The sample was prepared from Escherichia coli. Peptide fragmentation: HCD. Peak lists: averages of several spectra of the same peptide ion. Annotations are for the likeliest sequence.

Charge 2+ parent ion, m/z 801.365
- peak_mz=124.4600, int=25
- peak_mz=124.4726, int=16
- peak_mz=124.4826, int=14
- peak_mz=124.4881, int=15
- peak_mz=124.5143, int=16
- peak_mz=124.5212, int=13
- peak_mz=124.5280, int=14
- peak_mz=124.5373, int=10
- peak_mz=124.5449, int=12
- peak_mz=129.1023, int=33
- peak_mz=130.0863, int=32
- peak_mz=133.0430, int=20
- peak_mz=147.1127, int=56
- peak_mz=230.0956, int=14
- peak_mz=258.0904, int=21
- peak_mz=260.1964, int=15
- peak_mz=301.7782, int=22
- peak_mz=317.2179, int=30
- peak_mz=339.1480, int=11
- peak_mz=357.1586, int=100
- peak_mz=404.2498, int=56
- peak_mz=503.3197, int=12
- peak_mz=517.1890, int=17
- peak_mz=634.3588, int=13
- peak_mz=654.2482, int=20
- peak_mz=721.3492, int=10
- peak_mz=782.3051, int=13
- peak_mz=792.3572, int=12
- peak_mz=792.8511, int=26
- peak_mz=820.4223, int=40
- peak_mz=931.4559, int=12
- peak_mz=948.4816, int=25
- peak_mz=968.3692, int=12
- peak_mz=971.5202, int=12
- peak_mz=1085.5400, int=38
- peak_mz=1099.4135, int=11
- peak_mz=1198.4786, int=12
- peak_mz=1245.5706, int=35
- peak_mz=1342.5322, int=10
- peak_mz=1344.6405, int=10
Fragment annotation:
y1	147.1127
y2	260.1964
y3	317.2179
y4	404.2498
y5	503.3197
y6	634.3588
y8	820.4223
y9	948.4816
y10	1085.5400
y11	1245.5706
y12	1344.6405
y13 2+	721.3492
b2	258.0904
b3	357.1586
b4	517.1890
b5	654.2482
b6	782.3051
b8	968.3692
b9	1099.4135
b10	1198.4786
b12	1342.5322
y1-H2O	129.1023
y1-NH3	130.0863
y9-NH3	931.4559
b3-H2O	339.1480
a1	133.0430
a2	230.0956
precursor-H2O 2+	792.3572
precursor-NH3 2+	792.8511
Sequence: C(+57.02)PVC(+57.02)HQGEMVSGIK
Probability: 99%
Mods: carbamidomethylation on C1 and carbamidomethylation on C4
Molecular formula: C65H108N20O21S3
Calculated monoisotopic mass: 1600.7160 Da
Bonds covered: 12 of 13
Protein: Antitoxin MqsA (mqsA, Q46864)
Protein positions: 3-16
Taxon: Escherichia coli